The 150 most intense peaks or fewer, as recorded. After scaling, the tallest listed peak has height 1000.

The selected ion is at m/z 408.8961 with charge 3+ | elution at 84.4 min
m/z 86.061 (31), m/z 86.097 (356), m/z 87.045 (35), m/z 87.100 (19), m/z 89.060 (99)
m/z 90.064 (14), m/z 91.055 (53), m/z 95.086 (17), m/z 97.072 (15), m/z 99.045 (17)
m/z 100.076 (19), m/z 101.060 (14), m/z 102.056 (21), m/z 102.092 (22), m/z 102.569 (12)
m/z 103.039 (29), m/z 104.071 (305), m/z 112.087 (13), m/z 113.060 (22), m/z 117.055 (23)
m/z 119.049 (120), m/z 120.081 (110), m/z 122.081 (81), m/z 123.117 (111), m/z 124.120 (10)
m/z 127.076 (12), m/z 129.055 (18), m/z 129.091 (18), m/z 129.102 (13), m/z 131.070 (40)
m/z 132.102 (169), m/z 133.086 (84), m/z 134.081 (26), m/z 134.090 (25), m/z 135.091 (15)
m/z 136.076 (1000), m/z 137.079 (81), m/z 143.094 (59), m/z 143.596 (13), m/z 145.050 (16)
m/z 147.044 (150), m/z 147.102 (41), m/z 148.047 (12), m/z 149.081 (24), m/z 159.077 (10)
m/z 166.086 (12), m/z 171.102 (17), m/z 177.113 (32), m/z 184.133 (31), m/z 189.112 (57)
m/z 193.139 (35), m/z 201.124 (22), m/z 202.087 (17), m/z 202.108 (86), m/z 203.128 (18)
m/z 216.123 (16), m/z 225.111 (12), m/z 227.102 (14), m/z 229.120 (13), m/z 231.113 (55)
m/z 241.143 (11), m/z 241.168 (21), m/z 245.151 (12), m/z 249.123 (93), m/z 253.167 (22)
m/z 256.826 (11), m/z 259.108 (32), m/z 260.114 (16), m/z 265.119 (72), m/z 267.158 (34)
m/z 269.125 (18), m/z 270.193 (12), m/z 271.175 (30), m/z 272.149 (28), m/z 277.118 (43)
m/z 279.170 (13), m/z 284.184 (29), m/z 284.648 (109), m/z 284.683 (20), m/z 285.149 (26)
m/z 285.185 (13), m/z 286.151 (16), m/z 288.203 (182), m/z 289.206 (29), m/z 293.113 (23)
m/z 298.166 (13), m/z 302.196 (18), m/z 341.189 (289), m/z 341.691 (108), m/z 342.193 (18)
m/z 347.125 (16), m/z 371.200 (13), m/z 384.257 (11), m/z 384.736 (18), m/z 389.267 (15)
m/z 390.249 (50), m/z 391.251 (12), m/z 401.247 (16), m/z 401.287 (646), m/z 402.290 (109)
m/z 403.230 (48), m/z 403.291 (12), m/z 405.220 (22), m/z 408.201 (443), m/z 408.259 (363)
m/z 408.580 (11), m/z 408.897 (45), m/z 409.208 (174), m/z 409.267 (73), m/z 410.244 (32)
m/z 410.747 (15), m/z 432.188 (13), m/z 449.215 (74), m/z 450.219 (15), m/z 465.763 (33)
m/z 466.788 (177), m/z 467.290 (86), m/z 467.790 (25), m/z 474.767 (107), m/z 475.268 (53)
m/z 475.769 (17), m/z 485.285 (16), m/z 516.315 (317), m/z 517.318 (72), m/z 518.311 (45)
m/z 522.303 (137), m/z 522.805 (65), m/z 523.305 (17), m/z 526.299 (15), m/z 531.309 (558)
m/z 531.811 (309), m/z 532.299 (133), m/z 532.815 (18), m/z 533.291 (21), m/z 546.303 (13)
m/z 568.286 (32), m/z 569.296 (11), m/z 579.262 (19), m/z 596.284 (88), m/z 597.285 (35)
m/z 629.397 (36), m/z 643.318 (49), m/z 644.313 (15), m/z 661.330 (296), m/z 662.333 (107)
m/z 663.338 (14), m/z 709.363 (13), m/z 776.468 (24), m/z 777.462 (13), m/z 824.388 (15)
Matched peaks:
132.102,y1 +L
288.203,y2 +R
401.287,y3 +I
516.315,y4 +D
629.397,y5 +L
776.468,y6 +F
466.788,y7²⁺ +R
531.309,y8²⁺ +E
293.113,b2 +YE
449.215,b3 +R
225.111,b3²⁺
596.284,b4 +F
709.363,b5 +L
824.388,b6 +D
270.193,y2-H2O
271.175,y2-NH3
384.257,y3-NH3
522.303,y8-H2O²⁺
432.188,b3-NH3
579.262,b4-NH3
265.119,a2
568.286,a4
408.897,prec³⁺
201.124,internal LD-CO
229.120,internal LD
286.151,internal ER
546.303,internal ERFL
86.097,L/I immonium
102.056,E immonium
112.087,R-NH3 immonium
120.081,F immonium
136.076,Y immonium
87.100,L/I immonium+i
137.079,Y immonium+i
289.206,y2+i
402.290,y3+i
403.291,y3+2i
450.219,b3+i
467.290,y7²⁺+i
467.790,y7²⁺+2i
517.318,y4+i
522.805,y8-H2O²⁺+i
523.305,y8-H2O²⁺+2i
531.811,y8²⁺+i
597.285,b4+i
Peptide: YERFLDIRL
Confidence: 0.99
Not ruled out: none in contention
Molecular formula: C57H89N15O15 | Precursor error: +0.2 ppm | Cleavages seen: 8 of 8 | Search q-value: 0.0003 | Organism: Homo sapiens | Measured neutral mass: 1223.666 Da

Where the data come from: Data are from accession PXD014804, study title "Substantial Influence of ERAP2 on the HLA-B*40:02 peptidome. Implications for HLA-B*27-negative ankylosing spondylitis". Species: Homo sapiens. Conditions of this sample: strain: HMy2.C1R transfected with HLA-B*40:02; material: B lymphoblastoid cells; extract: HLA class I-bound peptides (W6/32 immunoaffinity, acid elution). Data were acquired on peptides that had not been treated with a protease. Data were collected with HCD fragmentation on Q Exactive.